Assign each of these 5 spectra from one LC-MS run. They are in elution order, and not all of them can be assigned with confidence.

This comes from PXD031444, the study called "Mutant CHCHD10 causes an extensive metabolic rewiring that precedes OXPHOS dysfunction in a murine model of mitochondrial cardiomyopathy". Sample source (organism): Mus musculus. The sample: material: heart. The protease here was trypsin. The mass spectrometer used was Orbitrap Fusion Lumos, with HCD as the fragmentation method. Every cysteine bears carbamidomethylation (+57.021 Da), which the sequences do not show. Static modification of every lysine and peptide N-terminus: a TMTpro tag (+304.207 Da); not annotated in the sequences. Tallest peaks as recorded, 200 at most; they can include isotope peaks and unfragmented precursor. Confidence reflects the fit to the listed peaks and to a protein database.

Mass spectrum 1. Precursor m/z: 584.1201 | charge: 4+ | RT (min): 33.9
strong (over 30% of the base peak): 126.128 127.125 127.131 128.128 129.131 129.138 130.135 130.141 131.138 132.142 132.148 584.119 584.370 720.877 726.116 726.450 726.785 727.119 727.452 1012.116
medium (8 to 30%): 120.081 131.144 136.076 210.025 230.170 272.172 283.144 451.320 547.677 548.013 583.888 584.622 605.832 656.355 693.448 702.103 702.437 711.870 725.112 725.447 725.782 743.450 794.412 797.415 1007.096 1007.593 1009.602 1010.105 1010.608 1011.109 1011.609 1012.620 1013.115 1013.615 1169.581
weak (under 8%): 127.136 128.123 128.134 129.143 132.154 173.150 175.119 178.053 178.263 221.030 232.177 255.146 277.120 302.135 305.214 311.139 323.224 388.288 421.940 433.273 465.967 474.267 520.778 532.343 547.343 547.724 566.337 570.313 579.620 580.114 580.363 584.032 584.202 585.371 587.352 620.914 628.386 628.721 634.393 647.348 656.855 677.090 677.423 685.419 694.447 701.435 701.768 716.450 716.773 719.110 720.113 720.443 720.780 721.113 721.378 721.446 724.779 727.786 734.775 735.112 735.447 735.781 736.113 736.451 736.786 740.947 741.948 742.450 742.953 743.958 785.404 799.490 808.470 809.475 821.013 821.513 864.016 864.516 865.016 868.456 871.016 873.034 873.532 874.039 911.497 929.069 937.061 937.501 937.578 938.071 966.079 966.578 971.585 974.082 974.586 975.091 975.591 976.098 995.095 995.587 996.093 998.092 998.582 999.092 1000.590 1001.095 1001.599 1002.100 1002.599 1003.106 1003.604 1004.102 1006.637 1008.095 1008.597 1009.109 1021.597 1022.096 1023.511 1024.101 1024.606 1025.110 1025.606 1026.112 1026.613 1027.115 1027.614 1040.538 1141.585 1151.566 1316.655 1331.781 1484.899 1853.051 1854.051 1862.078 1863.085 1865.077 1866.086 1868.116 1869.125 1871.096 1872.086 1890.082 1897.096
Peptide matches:
1) QVKKEDIEK (prob. 90%)
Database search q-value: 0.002
Neutral mass: 2332.451 Da
Explained peaks:
- p^4, 584.12
- p^4 13C, 584.37
- reporter, 127.13
- reporter, 129.14
- reporter, 130.14
- reporter, 128.13
- reporter, 127.13
- reporter, 129.13
- reporter, 130.14
- reporter, 132.15
- reporter, 126.13
- reporter, 131.14
- reporter, 132.14
- reporter, 131.14
- b(6)^3, 547.68
- y(3), 693.45
- y(1), 451.32
- p^4 13C2, 584.62
- b(6)^3 13C, 548.01
- intact tag, 305.21
- y(2), 580.36
- b(1), 433.27
- reporter, 128.13
- y(4), 808.47
- y(3) 13C, 694.45
- b(2), 532.34
- b(8)^3 13C, 628.72
- b(6)^2 13C, 821.51
- b(8)^3, 628.39
- b(6)^2, 821.01
- reporter, 128.12
- y(6)^2, 685.42
- reporter, 132.15
- p-H2O^4, 579.62
- y(4) 13C, 809.48
- reporter, 129.14
- reporter, 127.14

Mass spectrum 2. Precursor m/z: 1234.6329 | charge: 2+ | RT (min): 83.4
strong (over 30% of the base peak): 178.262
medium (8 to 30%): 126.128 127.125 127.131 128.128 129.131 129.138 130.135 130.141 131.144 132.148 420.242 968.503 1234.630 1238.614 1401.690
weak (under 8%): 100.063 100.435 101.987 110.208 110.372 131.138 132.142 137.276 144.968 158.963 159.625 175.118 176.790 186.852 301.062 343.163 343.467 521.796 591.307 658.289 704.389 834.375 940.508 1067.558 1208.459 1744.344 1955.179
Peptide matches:
1) DGGGLTYVYPGMSYVTLGGTR (prob. 90%)
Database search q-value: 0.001
Neutral mass: 2467.251 Da
Explained peaks:
- reporter, 130.14
- reporter, 129.13
- y(12), 1238.61
- reporter, 129.14
- reporter, 128.13
- reporter, 127.13
- b(1), 420.24
- y(13), 1401.69
- reporter, 131.14
- reporter, 127.13
- reporter, 130.14
- b(7), 968.50
- reporter, 126.13
- p^2, 1234.63
- reporter, 132.15
- reporter, 131.14
- a(7), 940.51
- b(4), 591.31
- b(8), 1067.56
- b(5), 704.39
- y(1), 175.12
- reporter, 132.14

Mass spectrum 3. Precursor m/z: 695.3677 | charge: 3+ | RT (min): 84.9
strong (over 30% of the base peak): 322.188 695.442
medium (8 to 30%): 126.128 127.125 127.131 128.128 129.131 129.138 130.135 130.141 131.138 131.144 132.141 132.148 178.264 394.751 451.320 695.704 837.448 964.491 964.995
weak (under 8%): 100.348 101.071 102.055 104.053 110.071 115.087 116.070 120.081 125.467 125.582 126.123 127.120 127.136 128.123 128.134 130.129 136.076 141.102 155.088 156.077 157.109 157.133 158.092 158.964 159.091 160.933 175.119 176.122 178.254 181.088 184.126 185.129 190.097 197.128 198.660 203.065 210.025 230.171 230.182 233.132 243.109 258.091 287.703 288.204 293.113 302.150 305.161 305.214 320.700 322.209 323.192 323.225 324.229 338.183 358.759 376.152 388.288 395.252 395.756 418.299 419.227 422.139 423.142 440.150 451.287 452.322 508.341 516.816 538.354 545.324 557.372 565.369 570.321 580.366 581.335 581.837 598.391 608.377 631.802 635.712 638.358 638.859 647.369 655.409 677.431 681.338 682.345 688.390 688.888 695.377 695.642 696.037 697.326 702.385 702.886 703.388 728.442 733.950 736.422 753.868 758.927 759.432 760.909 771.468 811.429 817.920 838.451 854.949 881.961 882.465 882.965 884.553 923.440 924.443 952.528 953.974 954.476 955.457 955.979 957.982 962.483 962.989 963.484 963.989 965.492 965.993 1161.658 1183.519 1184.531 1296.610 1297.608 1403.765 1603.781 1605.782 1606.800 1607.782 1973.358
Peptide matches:
1) IRVDIMENQIMDFR (prob. 99%)
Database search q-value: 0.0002
Neutral mass: 2083.081 Da
Explained peaks:
- y(2), 322.19
- reporter, 130.14
- reporter, 129.14
- reporter, 129.13
- reporter, 130.14
- reporter, 128.13
- reporter, 127.13
- reporter, 132.15
- reporter, 131.14
- reporter, 132.14
- reporter, 131.14
- reporter, 126.13
- b(4)^2, 394.75
- reporter, 127.13
- b(12)^2 13C, 882.47
- b(9)^2, 702.39
- y(2) 13C, 323.19
- F immonium, 120.08
- b(9)^2 13C, 702.89
- intact tag, 305.21
- y(1), 175.12
- b(12)^2, 881.96
- b(4)-NH3, 771.47
- b(4)^2 13C, 395.25
- b(1), 418.30
- b(8)^2, 638.36
- y(10) 13C, 1297.61
- b(8)^2 13C, 638.86
- y(7), 923.44
- b(5)-NH3, 884.55
- b(7)^2, 581.34
- y(10), 1296.61
- b(10)^2 13C, 759.43
- y(2)-NH3, 305.16
- reporter, 128.13
- b(10)^2, 758.93
- b(12)^2 13C2, 882.97
- y(1)-NH3, 158.09
- b(6)^2, 516.82
- y(9), 1183.52
- Q immonium, 101.07
- reporter, 130.13
- b(2)^2, 287.70
- reporter, 128.12
- M immonium, 104.05
- y(9) 13C, 1184.53
- y(5), 681.34
- reporter, 127.12
- b(9)^2 13C2, 703.39
- reporter, 127.14
- y(7) 13C, 924.44
- b(2)-NH3, 557.37
- b(9), 1403.77
- b(7), 1161.66
- b(7)^2 13C, 581.84
- E immonium, 102.06
- b(4)^2 13C2, 395.76
- b(2)^2 13C, 288.20
- reporter, 126.12
- y(1) 13C, 176.12
- y(1)-H2O, 157.11

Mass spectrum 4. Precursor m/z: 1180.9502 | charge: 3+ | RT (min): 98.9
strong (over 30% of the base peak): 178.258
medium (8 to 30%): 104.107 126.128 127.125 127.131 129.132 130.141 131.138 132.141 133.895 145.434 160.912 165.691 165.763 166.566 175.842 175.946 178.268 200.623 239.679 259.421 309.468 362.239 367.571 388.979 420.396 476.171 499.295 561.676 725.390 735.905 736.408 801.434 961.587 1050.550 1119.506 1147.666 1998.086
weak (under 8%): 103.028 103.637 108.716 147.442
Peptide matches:
1) GHPEPLDLHLGMFLPTLLHQATEEQQER (prob. 60%)
Neutral mass: 3539.829 Da
Explained peaks:
- b(11)^2, 735.91
- b(2), 499.30
- b(11)^2 13C, 736.41
- b(7), 1050.55
- reporter, 126.13
- reporter, 132.14
- b(4), 725.39
- b(12)^2, 801.43
- reporter, 131.14
- reporter, 127.13
- b(1), 362.24
- reporter, 130.14
- reporter, 129.13
- reporter, 127.13

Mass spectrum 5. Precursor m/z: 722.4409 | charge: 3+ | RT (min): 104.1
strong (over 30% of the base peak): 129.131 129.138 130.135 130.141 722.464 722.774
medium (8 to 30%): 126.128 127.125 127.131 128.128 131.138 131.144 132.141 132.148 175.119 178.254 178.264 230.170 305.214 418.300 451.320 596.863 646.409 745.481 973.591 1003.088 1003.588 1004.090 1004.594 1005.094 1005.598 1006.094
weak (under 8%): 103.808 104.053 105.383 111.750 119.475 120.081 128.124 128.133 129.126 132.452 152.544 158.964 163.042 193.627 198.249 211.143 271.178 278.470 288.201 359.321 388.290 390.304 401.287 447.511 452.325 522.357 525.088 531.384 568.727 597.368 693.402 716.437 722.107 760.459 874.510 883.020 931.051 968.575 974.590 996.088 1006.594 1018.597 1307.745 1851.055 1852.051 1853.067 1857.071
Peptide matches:
1) LLDVLDTEKELLR (prob. 99%)
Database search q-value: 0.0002
Neutral mass: 2164.301 Da
Explained peaks:
- reporter, 129.14
- reporter, 129.13
- reporter, 130.14
- reporter, 130.14
- reporter, 131.14
- reporter, 131.14
- reporter, 132.15
- reporter, 127.13
- reporter, 126.13
- reporter, 128.13
- reporter, 132.14
- reporter, 127.13
- b(3), 646.41
- y(7)^2, 596.86
- b(1), 418.30
- b(6), 973.59
- intact tag, 305.21
- y(1), 175.12
- b(4), 745.48
- y(12)^2, 874.51
- y(8), 1307.75
- b(12)^2, 996.09
- b(10)^2, 883.02
- reporter, 128.13
- y(10)^2, 760.46
- b(11)-NH3^2, 931.05
- b(2), 531.38
- y(3), 401.29
- y(7)^2 13C, 597.37
- p-H2O^3, 716.44
- b(6) 13C, 974.59
- y(2), 288.20
- y(2)-NH3, 271.18
- reporter, 129.13
- a(1), 390.30
- reporter, 128.12